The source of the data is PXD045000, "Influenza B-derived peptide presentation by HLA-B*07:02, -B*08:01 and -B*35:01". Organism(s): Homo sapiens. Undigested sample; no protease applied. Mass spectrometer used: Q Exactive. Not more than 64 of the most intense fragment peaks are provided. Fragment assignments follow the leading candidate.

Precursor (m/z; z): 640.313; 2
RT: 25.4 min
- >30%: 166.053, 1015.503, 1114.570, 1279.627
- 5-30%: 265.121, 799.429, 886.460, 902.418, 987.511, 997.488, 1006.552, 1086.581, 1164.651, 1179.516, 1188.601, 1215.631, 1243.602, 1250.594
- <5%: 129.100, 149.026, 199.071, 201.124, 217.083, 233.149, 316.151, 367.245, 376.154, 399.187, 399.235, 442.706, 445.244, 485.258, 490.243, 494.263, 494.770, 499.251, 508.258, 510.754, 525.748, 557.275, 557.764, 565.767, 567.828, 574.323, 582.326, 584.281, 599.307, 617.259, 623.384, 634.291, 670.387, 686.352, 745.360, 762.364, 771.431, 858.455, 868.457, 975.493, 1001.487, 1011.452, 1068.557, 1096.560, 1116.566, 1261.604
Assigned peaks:
166.053 y1+
265.121 y2+
367.245 b3+
670.387 b6+
799.429 b7+
886.460 b8+
1015.503 b9+
508.258 b9++
1114.570 b10+
201.124 y2-CH4SO+
376.154 y3-H2O+
868.457 b8-H2O+
997.488 b9-H2O+
499.251 b9-H2O++
1096.560 b10-H2O+
771.431 a7+
987.511 a9+
1086.581 a10+
199.071 int. ES-H2O
217.083 int. ES
316.151 int. SEV
Putative peptide: LPRTTTESEVM(+15.99)
Chance of being right: 99%
Modifications: oxidation on M11
Cleavages seen: 6 of 10
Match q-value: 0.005
Organism: Homo sapiens
Observed mass: 1278.611 Da